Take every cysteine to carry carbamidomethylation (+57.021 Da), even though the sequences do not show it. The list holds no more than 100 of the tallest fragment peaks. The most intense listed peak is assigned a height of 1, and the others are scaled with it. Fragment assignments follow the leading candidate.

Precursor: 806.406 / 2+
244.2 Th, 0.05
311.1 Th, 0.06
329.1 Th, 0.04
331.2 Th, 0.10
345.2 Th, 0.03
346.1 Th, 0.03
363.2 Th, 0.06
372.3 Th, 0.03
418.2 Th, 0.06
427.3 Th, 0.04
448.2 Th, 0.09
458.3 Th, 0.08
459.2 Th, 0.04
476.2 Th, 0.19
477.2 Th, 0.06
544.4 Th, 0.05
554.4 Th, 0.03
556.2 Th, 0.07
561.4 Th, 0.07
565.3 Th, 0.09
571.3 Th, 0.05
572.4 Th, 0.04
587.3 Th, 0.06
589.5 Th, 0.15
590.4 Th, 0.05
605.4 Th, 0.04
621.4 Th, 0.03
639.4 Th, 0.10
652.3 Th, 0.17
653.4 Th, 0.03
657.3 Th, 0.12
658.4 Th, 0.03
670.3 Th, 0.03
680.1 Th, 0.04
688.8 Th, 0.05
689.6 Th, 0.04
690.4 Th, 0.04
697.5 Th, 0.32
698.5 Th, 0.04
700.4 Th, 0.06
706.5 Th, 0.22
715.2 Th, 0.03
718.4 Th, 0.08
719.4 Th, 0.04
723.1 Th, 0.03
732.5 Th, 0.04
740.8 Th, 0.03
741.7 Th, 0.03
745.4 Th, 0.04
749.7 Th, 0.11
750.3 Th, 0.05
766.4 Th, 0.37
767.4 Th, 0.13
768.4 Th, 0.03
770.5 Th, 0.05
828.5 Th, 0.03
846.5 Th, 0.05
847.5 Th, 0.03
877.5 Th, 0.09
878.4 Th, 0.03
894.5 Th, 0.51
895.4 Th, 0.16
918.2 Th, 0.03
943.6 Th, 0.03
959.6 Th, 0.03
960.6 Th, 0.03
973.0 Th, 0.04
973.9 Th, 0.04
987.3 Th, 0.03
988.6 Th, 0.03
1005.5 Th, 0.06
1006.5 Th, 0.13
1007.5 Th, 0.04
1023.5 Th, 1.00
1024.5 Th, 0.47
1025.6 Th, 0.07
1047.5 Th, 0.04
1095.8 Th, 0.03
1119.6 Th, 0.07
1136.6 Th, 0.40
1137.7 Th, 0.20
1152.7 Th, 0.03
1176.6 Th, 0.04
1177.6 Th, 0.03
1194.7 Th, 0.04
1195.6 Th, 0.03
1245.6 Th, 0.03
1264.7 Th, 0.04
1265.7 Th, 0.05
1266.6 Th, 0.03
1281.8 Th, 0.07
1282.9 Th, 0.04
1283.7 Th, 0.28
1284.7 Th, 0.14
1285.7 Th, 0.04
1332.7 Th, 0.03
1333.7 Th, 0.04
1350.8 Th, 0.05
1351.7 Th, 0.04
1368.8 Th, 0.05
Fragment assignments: y2 +PK = 244.2 | y3 +S = 331.2 | y4 +S = 418.2 | y5 +F = 565.3 | y6 +S = 652.3 | y7 +N = 766.4 | y8 +Q = 894.5 | y9 +E = 1023.5 | y10 +I = 1136.6 | y11 +F = 1283.7 | y12^2+ +Q = 706.5 | y13^2+ +S = 749.7 | b3 +ISQ = 329.1 | b4 +F = 476.2 | b5 +I = 589.5 | b6 +E = 718.4 | b7 +Q = 846.5 | b8 +N = 960.6 | b9 +S = 1047.5 | b10 +F = 1194.7 | b11 +S = 1281.8 | b12 +S = 1368.8 | y8-NH3 = 877.5 | y9-H2O = 1005.5 | y9-NH3 = 1006.5 | y10-NH3 = 1119.6 | y11-H2O = 1265.7 | y12-H2O^2+ = 697.5 | b3-H2O = 311.1 | b4-H2O = 458.3 | b5-H2O = 571.3 | b6-H2O = 700.4 | b7-H2O = 828.5 | b10-H2O = 1176.6 | b11-NH3 = 1264.7 | a5 = 561.4 | a6 = 690.4 | a4 or y8^2+ = 448.2 | b4 isotope = 477.2 | b5 isotope = 590.4 | y6 isotope = 653.4 | b6 isotope = 719.4 | y7 isotope = 767.4 | b7 isotope = 847.5 | y8-NH3 isotope = 878.4 | y8 isotope = 895.4 | y9-NH3 isotope = 1007.5 | y9 isotope = 1024.5 | y10 isotope = 1137.7 | b10 isotope = 1195.6 | b11 isotope = 1282.9 | y11 isotope = 1284.7
Proposed peptide: ISQFIEQNSFSSPK [0.99]
Chemical formula: C72H110N18O24
Theoretical neutral mass: 1610.7940 Da
Intensity explained: 78%
Bonds covered: 12 of 13
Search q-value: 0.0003
From protein: Leucine--tRNA ligase (leuS, Q5ZZP0)
Order taken from the database: P13-K14

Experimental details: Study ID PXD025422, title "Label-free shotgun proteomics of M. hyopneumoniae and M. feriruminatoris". Species listed for the study: Mesomycoplasma hyopneumoniae 232 and Mycoplasma feriruminatoris. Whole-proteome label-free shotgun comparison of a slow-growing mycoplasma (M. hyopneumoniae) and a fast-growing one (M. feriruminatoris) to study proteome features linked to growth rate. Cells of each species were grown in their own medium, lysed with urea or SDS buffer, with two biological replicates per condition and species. Conditions of this sample: strain: 232; material: cells; medium: Hayflick medium without glucose with 0.5% sodium pyruvate; time: 48 h growth. Proteolysis: trypsin. Instrument = LTQ Orbitrap Velos; fragmentation = CID. Fragment tolerance: 0.5 m/z.